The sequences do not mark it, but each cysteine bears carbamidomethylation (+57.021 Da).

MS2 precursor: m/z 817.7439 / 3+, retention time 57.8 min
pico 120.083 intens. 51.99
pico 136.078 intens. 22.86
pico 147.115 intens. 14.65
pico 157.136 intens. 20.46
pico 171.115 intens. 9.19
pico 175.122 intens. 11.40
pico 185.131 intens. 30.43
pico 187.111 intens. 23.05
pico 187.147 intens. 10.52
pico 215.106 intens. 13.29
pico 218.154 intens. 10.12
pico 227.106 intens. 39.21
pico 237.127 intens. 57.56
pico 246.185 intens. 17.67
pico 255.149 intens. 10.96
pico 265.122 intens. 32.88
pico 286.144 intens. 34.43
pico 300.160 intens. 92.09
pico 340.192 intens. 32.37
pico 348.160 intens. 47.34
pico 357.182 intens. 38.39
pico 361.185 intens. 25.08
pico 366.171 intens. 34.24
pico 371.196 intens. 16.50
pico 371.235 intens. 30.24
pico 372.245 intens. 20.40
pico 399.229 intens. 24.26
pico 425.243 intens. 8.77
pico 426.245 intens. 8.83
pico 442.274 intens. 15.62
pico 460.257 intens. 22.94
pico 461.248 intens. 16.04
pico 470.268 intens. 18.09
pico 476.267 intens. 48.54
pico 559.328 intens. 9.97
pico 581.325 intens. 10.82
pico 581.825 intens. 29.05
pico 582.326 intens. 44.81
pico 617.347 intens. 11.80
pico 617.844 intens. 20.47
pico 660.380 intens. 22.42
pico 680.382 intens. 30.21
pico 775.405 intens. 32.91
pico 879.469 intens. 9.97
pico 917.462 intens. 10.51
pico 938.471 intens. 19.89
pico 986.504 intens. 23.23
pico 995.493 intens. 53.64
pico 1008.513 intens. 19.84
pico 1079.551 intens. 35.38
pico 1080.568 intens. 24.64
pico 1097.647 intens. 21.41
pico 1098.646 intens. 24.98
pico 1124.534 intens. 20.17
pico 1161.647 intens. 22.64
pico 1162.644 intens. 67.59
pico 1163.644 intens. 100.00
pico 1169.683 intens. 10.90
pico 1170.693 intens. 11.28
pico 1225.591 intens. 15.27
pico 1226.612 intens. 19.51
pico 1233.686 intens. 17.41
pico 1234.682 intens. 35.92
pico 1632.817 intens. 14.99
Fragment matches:
mz,ion
175.122,y1+
361.185,y3+
460.257,y4+
559.328,y5+
660.380,y6+
775.405,y7+
938.471,y8+
995.493,y9+
1124.534,y10+
1225.591,y11+
879.469,b8+
1008.513,b9+
1079.551,b10+
1226.612,b11+
187.147,a2+
286.144,int VGE
348.160,int EAF
461.248,int IEAF
120.083,imm F
136.078,imm Y
Rank 1: LTAIHDDIEAFTEGYDTVVGER
Assignment confidence: 90%
Mods: none; Calculated mass: 2450.1601 Da; Error: +20.3 ppm; Matched intensity: 29%; Cleavages seen: 13 of 21; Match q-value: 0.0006; Neutral mass: 2450.210 Da; Order not shown by the fragments: L1-I8, G20-E21

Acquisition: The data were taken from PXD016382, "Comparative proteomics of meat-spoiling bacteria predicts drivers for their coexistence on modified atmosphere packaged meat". Sample details: material: bacterial cells; medium: meat simulation medium; time: exponential growth phase. The digest was prepared with trypsin. Tandem mass spectra were obtained on Q Exactive HF-X by means of HCD fragmentation.